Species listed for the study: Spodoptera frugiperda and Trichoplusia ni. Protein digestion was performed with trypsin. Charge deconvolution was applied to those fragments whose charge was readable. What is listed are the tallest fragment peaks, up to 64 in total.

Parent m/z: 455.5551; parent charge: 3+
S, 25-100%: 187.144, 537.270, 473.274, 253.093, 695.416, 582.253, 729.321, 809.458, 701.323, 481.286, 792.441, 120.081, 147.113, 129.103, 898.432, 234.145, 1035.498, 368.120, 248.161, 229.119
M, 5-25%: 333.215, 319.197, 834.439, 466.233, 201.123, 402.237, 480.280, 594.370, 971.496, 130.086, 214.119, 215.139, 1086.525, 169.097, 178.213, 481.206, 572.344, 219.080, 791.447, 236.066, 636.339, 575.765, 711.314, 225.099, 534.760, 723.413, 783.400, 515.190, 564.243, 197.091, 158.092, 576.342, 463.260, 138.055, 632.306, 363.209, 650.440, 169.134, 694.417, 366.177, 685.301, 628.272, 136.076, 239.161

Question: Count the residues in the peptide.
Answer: Peptide length = 12 residues.

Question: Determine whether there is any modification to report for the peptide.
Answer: Yes, this peptide carries oxidation on M9.

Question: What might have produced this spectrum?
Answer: TLDHDFVAM[Oxidation]ATK
Confidence in the match: high
Other possibilities: none found

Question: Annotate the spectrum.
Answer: y1 +K = 147.113; y2 +T = 248.161; y3 +A = 319.197; y4 +M[Oxidation] = 466.233; y5 +A = 537.270; y6 +V = 636.339; y7 +F = 783.400; y8 +D = 898.432; y9 +H = 1035.498; y10++ +D = 575.765; y11++ +L = 632.306; b2 +TL = 215.139; b5 +DHD = 582.253; b6 +F = 729.321; y1-H2O = 129.103; y1-NH3 = 130.086; y4-CH4SO = 402.237; y5-CH4SO = 473.274; y6-CH4SO = 572.344; y8-CH4SO = 834.439; y9-CH4SO = 971.496; y10-CH4SO = 1086.525; b5-H2O = 564.243; b6-H2O = 711.314; a2 = 187.144; a6 = 701.323; LDH internal = 366.177; DHD internal = 368.120; LDHD internal = 481.206; DHDF internal = 515.190; imm F = 120.081